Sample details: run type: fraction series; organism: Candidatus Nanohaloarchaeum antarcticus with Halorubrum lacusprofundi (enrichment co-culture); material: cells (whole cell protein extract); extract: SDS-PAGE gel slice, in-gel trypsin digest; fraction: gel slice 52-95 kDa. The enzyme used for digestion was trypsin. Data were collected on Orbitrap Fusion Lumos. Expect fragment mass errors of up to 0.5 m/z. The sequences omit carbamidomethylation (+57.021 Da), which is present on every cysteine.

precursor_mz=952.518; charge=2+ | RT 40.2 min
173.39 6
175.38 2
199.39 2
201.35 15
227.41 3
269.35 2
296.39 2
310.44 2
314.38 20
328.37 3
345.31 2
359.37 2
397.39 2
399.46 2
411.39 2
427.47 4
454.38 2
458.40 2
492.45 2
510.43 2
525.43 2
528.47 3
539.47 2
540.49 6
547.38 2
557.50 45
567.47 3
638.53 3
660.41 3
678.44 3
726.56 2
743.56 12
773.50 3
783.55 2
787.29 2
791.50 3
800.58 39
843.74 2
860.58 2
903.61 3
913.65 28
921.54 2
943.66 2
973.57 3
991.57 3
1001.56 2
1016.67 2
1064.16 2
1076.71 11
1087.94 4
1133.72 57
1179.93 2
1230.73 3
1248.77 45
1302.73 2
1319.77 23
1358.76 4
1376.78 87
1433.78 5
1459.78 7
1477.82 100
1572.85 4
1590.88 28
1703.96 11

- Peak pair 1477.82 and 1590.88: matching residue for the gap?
  A residue mass of 113.08, that of leucine or isoleucine (L/I), matches the observed gap of 113.06.

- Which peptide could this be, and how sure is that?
  1) TVLLTGADGYLGWPTALR: high

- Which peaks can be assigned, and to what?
  a2: 173.39
y1: 175.38
b2: 201.35
b3-18: 296.39
b3: 314.38
y3: 359.37
a4: 399.46
b4: 427.47
b5-18: 510.43
b5: 528.47
y5-18: 539.47
y5-17: 540.49
y5: 557.50
b7-18: 638.53
y12^2: 660.41
y6-17: 726.56
y6: 743.56
y7-17: 783.55
y7: 800.58
y8: 913.65
parent-18^2: 943.66
b10-18: 973.57
b10: 991.57
y9: 1076.71
y10: 1133.72
y11-18: 1230.73
y11: 1248.77
y12-17: 1302.73
y12: 1319.77
y13-18: 1358.76
y13: 1376.78
y14-18: 1459.78
y14: 1477.82
y15-18: 1572.85
y15: 1590.88
y16: 1703.96

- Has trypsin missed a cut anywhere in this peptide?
  It has none.

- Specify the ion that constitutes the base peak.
  The annotation at m/z 1477.82 is y14, which stands for the last 14 residues (TGADGYLGWPTALR), charge 1+.

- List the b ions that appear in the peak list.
  b2, b3, b4, b5 and b10.

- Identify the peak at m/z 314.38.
  m/z 314.38 is identified as b3, representing the first 3 residues (TVL), charge 1+.